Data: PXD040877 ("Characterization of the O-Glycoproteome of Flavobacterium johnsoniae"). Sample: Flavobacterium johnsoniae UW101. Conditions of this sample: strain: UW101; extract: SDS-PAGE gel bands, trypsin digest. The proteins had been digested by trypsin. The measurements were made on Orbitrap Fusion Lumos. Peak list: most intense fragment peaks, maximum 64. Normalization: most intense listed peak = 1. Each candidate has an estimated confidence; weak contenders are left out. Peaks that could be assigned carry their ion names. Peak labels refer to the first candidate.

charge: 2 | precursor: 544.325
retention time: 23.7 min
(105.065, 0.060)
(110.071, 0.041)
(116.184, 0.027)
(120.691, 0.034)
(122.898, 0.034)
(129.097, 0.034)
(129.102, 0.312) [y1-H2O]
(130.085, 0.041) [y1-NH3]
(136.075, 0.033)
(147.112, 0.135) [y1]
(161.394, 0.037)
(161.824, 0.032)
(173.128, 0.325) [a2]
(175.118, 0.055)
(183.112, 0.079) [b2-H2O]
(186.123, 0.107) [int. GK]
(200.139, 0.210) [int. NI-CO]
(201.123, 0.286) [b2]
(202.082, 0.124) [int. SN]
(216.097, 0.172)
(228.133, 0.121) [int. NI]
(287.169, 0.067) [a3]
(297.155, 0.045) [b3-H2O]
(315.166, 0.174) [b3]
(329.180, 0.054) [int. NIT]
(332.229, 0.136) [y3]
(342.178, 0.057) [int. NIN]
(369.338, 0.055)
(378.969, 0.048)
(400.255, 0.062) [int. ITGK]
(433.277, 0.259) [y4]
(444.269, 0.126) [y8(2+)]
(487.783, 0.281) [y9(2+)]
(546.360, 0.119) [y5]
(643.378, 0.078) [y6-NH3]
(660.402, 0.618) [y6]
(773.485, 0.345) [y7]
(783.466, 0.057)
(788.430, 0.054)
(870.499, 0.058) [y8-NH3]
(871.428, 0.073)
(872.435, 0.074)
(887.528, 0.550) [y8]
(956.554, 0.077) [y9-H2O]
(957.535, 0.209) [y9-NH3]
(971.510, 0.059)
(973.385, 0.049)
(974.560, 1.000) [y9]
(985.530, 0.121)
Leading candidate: ISNINITGKK
Estimated probability: 99%
Modifications: none; Chemical formula: C47H86N14O15; Explained intensity: 84%; Source protein: Candidate beta-glycosyltransferase Glycosyltransferase family 2 (Fjoh_0315, A5FN66); Organism: Flavobacterium johnsoniae; Measured neutral mass: 1086.635 Da; Order taken from the database: G8-K9